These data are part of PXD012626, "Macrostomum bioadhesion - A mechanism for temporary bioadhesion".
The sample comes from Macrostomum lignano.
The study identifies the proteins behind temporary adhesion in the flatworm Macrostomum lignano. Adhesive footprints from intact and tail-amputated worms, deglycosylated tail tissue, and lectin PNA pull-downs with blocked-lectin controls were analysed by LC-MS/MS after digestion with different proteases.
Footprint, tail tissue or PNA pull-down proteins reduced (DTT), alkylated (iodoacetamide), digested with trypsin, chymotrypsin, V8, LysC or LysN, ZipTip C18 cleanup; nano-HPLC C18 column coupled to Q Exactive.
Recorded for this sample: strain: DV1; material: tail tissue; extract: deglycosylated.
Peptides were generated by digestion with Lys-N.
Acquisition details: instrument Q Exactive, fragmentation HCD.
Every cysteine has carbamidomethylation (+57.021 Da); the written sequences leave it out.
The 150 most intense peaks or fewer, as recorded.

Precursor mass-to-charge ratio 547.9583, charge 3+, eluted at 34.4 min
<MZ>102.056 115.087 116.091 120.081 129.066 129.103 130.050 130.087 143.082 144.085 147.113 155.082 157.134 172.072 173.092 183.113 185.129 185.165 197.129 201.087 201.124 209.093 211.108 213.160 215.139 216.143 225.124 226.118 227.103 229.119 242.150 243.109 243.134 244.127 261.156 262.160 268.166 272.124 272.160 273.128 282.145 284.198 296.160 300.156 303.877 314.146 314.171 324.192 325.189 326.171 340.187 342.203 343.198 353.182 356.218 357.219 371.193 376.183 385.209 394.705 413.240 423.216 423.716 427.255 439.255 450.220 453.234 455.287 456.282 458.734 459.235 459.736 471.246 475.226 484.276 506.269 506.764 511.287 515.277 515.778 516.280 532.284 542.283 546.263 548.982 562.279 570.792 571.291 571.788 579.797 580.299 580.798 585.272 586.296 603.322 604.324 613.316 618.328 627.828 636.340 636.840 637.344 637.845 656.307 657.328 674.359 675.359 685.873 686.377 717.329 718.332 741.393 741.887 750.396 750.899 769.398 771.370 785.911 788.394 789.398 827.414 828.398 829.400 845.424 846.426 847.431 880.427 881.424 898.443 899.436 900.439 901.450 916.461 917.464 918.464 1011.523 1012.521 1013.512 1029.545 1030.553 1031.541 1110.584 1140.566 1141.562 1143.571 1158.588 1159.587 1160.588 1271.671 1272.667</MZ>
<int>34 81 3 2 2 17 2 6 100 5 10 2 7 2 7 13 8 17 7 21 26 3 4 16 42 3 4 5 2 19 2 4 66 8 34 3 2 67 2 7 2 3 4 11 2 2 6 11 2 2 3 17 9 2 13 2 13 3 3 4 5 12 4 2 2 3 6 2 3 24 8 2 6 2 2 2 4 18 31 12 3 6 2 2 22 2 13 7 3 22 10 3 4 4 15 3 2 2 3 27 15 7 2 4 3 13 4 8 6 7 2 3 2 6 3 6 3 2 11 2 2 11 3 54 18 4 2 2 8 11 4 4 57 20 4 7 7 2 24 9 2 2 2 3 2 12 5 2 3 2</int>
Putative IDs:
1. AAEVLELAGNAARDNK (prob. 99%)
Theoretical neutral mass: 1640.8482 Da
Precursor mass error: +3.0 ppm
Matched intensity: 89%
Backbone bonds with an ion: 15 of 15
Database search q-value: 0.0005
Specificity: one end was not made by the enzyme
Order not shown by the fragments: none
Labelled peaks: 102.06 [E immonium]; 115.09 [a2]; 116.09 [a2 13C]; 129.07 [internal-AG]; 129.10 [y1-H2O]; 130.09 [y1-NH3]; 143.08 [b2]; 144.09 [b2 13C]; 147.11 [y1]; 157.13 [internal-LA-CO]; 172.07 [internal-GN]; 173.09 [internal-AE-CO]; 185.13 [internal-LA]; 185.17 [internal-VL-CO]; 201.09 [internal-AE]; 201.12 [internal-EV-CO]; 211.11 [internal-EV-H2O]; 213.16 [internal-VL]; 215.14 [internal-LE-CO]; 216.14 [internal-LE-CO 13C]; 225.12 [internal-LE-H2O]; 229.12 [internal-EV]; 242.15 [internal-LAG]; 243.11 [internal-AGN]; 243.13 [internal-LE]; 244.13 [a3]; 261.16 [y2]; 262.16 [y2 13C]; 272.12 [b3]; 273.13 [b3 13C]; 282.15 [internal-AEV-H2O]; 296.16 [internal-ELA-H2O]; 300.16 [internal-AEV]; 314.15 [internal-AGNA]; 314.17 [internal-ELA]; 324.19 [internal-EVL-H2O]; 342.20 [internal-EVL]; 343.20 [a4]; 353.18 [b4-H2O]; 356.22 [internal-LEL]; 357.22 [internal-LEL 13C]; 371.19 [b4]; 376.18 [y3]; 394.71 [y7++]; 413.24 [internal-AEVL]; 423.22 [y8++]; 423.72 [y8++ 13C]; 427.26 [internal-LELA]; 450.22 [y9-NH3++]; 455.29 [internal-VLEL]; 456.28 [a5]; 458.73 [y9++]; 459.24 [y9++ 13C]; 459.74 [y9++ 13C2]; 471.25 [internal-EVLE]; 484.28 [b5]; 506.27 [y10-H2O++]; 506.76 [y10-NH3++]; 515.28 [y10++]; 515.78 [y10++ 13C]; 516.28 [y10++ 13C2]; 532.28 [y4]; 542.28 [parent-NH3+++]; 570.79 [y11-H2O++]; 571.29 [y11-H2O++ 13C]; 571.79 [y11-H2O++ 13C2]; 579.80 [y11++]; 580.30 [y11++ 13C]; 580.80 [y11++ 13C2]; 586.30 [y5-NH3]; 603.32 [y5]; 604.32 [y5 13C]; 613.32 [b6]; 627.83 [y12-NH3++]; 636.34 [y12++]; 636.84 [y12++ 13C]; 637.34 [y12++ 13C2]; 637.85 [y12++ 13C3]; 657.33 [y6-NH3]; 674.36 [y6]; 675.36 [y6 13C]; 685.87 [y13++]; 686.38 [y13++ 13C]; 741.39 [y14-H2O++]; 750.40 [y14++]; 750.90 [y14++ 13C]; 771.37 [y7-NH3]; 785.91 [y15++]; 788.39 [y7]; 789.40 [y7 13C]; 827.41 [y8-H2O]; 828.40 [y8-NH3]; 829.40 [y8-NH3 13C]; 845.42 [y8]; 846.43 [y8 13C]; 847.43 [y8 13C2]; 898.44 [y9-H2O]; 899.44 [y9-NH3]; 900.44 [y9-NH3 13C]; 901.45 [y9-NH3 13C2]; 916.46 [y9]; 917.46 [y9 13C]; 918.46 [y9 13C2]; 1029.55 [y10]; 1030.55 [y10 13C]; 1110.58 [b12]; 1141.56 [y11-NH3]; 1158.59 [y11]; 1159.59 [y11 13C]; 1160.59 [y11 13C2]; 1271.67 [y12]; 1272.67 [y12 13C]